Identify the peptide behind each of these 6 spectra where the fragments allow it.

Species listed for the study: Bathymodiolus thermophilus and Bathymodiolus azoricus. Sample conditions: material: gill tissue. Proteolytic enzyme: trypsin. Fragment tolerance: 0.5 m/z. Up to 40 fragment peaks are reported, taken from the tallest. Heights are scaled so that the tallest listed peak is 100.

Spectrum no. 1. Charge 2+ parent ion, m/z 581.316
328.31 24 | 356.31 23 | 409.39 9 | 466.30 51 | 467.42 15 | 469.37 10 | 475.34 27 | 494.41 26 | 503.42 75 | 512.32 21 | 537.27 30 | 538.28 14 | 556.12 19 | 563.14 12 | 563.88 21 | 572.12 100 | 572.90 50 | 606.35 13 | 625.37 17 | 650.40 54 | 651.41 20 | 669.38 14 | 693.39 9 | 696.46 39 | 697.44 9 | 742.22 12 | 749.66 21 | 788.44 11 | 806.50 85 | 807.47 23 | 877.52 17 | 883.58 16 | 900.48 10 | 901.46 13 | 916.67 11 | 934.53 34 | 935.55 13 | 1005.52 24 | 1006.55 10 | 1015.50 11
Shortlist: no peptide assigned

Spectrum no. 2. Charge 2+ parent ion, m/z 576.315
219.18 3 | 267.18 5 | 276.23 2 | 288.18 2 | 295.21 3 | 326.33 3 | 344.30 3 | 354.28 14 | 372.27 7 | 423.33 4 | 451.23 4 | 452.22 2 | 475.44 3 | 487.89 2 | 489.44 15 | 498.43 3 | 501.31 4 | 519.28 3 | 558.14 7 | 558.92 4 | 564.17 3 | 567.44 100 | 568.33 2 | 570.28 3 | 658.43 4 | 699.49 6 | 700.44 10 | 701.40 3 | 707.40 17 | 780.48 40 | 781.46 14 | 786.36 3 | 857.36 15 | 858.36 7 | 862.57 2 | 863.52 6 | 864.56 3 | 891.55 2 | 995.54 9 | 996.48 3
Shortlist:
1. GVGGTPIFFTR, more likely than not
Labelled peaks:
- precursor-H2O++, 567.44
- y6, 780.48
- y9-H2O++, 489.44
- y6 isotope, 781.46
- b5-H2O, 354.28
- y9, 995.54
- b5, 372.27
- y7-H2O, 863.52
- y3, 423.33
- b6-H2O, 451.23
- a5, 344.30
- y9 isotope, 996.48
- y9++, 498.43
- y4, 570.28
- y2, 276.23

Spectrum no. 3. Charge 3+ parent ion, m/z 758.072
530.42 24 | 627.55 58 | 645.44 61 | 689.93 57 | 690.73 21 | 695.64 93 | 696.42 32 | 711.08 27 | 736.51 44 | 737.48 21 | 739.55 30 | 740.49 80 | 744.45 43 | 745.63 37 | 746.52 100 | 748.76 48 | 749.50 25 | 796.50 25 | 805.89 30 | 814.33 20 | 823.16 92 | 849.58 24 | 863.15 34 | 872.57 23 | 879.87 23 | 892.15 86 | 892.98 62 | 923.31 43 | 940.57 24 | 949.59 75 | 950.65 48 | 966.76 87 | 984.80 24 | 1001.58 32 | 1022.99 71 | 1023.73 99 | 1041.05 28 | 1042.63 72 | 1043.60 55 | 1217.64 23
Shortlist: no confident match

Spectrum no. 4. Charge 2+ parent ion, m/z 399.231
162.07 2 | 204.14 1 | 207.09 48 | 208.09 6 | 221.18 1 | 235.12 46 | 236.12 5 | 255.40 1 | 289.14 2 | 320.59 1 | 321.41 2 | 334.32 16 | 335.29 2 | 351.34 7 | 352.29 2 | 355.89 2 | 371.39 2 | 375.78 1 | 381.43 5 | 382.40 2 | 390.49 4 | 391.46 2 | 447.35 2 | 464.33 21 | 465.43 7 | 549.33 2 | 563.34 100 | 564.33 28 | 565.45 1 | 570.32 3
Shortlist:
1. SFVIFGK, more likely than not
Labelled peaks:
- y5, 563.34
- a2, 207.09
- b2, 235.12
- y5 isotope, 564.33
- y4, 464.33
- b3, 334.32
- y3, 351.34
- y4 isotope, 465.43
- precursor-H2O++, 390.49
- y6++, 355.89
- y3 isotope, 352.29

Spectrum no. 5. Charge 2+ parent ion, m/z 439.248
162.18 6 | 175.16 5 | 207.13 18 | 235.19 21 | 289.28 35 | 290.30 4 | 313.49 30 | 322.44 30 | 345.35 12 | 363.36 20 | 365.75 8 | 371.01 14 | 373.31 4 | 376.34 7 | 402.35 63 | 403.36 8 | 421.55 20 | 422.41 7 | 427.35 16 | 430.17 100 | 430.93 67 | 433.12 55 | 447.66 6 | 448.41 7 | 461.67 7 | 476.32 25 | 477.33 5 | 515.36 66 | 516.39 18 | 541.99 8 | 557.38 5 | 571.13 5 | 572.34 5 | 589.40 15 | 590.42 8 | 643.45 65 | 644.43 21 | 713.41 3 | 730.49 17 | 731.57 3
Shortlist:
1. FSQLINR, highly likely
Mods: none; Elemental formula: C39H64N12O11; Calculated monoisotopic mass: 876.4818 Da; Intensity explained: 67%
Labelled peaks:
- precursor-H2O++, 430.17
- y4, 515.36
- y5, 643.45
- y3, 402.35
- y2, 289.28
- y5++, 322.44
- b4, 476.32
- y5 isotope, 644.43
- b2, 235.19
- b3, 363.36
- y4 isotope, 516.39
- a2, 207.13
- y6, 730.49
- b5, 589.40
- b3-H2O, 345.35
- y6++, 365.75
- y3 isotope, 403.36
- a4, 448.41
- y1, 175.16
- b4 isotope, 477.33
- y6 isotope, 731.57
- y6-NH3, 713.41

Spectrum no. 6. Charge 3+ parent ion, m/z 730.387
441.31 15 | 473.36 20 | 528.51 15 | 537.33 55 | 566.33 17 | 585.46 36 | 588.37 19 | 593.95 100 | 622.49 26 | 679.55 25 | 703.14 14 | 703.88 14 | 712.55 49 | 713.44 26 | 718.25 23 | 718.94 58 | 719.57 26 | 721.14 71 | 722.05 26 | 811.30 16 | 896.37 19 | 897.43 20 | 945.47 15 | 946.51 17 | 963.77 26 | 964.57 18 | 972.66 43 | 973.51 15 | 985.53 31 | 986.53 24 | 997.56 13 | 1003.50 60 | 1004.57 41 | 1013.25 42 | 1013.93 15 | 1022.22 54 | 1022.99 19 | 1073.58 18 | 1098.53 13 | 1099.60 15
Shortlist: not identified